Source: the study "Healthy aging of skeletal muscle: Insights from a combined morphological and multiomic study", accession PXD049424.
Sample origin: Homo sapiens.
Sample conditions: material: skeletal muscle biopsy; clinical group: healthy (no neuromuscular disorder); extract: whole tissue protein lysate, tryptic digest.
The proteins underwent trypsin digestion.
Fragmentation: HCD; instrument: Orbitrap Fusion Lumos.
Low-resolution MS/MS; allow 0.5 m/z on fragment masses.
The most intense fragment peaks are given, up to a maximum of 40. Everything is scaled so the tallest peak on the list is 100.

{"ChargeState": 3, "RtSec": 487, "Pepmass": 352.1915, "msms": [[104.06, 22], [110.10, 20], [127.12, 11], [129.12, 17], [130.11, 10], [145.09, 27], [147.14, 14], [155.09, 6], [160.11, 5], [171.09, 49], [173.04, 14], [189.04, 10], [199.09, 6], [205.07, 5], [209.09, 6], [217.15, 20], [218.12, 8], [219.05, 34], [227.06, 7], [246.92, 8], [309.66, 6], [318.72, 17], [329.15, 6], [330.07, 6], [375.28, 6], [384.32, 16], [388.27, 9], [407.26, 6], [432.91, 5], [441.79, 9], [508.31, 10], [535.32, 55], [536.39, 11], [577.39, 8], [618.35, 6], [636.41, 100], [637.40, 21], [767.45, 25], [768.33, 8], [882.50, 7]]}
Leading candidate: SMAFKAMLR - 35% / AVEYNALFK - 15%
The fragments do not clearly separate these candidates.
Observed mass: 1053.553 Da
Fragment assignments for the leading candidate: 110.10 = b2 2+ | 636.41 = b6 | 318.72 = b6 2+ | 767.45 = b7 | 384.32 = b7 2+ | 219.05 = b2 or b4 2+ | 104.06 = imm(M) | 637.40 = b6 isotope | 768.33 = b7 isotope